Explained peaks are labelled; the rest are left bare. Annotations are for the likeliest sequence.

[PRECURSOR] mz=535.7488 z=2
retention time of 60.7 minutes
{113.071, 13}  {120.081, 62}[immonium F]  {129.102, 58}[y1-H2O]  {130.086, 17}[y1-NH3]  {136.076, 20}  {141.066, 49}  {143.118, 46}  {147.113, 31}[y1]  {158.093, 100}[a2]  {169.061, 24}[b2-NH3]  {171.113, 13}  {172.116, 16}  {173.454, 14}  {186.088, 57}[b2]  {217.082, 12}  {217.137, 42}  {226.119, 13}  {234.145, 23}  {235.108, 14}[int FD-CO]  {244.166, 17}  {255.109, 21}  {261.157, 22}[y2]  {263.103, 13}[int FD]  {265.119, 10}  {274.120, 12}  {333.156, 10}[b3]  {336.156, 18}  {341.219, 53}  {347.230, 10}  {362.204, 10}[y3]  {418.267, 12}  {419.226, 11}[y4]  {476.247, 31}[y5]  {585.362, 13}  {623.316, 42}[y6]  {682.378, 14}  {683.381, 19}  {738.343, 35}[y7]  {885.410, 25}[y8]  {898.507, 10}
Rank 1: NAFDFGGTNK
ID confidence: 99%
Lower-ranked matches: -
PTMs: none
Formula: C47H67N13O16
Monoisotopic mass: 1069.4829 Da
Mass error: +0.2 ppm
Cleavages seen: 8 of 9
Precursor neutral mass: 1069.483 Da
Order taken from the database: N1-A2

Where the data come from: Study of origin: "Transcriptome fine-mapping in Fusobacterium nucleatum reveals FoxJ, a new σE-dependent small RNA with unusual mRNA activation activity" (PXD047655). Taxonomy: Fusobacterium nucleatum subsp. nucleatum ATCC 23726. Recorded for this sample: strain: ATCC 23726; material: cells; genome: NZ_CP028109.1. Proteolysis was carried out with trypsin. The fragmentation method was HCD, and the measurements were made on Orbitrap Fusion.